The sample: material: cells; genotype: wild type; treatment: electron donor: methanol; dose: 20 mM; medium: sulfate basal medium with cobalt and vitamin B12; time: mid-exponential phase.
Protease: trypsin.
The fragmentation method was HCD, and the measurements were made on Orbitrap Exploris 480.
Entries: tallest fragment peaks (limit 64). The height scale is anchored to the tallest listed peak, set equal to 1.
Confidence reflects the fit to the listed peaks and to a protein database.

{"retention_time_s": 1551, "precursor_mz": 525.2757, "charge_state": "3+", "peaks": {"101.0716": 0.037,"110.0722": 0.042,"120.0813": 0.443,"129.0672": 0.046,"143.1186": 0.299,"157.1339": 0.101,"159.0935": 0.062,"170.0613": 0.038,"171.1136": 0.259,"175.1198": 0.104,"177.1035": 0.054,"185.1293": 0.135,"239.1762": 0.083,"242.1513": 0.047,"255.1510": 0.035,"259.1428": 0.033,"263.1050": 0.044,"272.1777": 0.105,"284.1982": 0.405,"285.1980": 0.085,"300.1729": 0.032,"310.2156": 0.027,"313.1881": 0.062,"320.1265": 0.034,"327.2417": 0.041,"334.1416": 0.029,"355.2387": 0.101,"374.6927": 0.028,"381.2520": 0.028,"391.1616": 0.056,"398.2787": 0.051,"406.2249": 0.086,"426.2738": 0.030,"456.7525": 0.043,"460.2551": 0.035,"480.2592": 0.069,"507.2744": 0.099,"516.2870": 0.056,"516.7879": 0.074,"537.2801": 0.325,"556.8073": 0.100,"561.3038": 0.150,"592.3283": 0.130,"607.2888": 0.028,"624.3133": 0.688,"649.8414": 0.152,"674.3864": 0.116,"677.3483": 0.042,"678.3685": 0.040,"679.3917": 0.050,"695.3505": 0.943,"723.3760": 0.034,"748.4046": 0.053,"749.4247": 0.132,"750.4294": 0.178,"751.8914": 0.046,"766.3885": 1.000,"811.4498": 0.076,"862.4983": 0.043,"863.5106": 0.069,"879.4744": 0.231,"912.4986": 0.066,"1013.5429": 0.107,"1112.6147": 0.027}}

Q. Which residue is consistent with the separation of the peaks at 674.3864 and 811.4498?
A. The gap comes to 137.0634. The residue that fits is histidine (H), residue mass 137.0589.

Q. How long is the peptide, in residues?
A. The peptide has 15 residues.

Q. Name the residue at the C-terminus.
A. Arginine (R).

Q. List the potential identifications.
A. AGFN[+0.9840]AVTTHITAVDR
P(correct): 99%
Alternative assignments: none

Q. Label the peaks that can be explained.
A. {"F immonium": 120.0813, "y12^2": 649.8414, "y5": 561.3038, "y11^2": 592.3283, "y6": 674.3864, "y9": 1013.5429, "y1": 175.1198, "y10^2": 556.8073, "y9^2": 507.2744, "y7^2": 406.2249, "y7": 811.4498, "y8": 912.4986, "b4": 391.1616, "b2": 129.0672, "y14^2": 751.8914, "y8^2": 456.7525, "H immonium": 110.0722, "a2": 101.0716, "y4": 460.2551, "y13^2": 723.3760, "internal GFN[+0.9840]": 320.1265, "internal FN[+0.9840]A": 334.1416, "y10": 1112.6147}

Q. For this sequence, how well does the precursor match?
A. Using the theoretical m/z of 525.2705, one obtains an error of +9.9 ppm.

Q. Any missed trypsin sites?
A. The peptide contains none.

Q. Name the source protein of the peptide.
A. Pyridine nucleotide-disulfide oxidoreductase (C3Y92_14575, A0A4P6HMG7, Solidesulfovibrio carbinolicus), residues 360 to 374.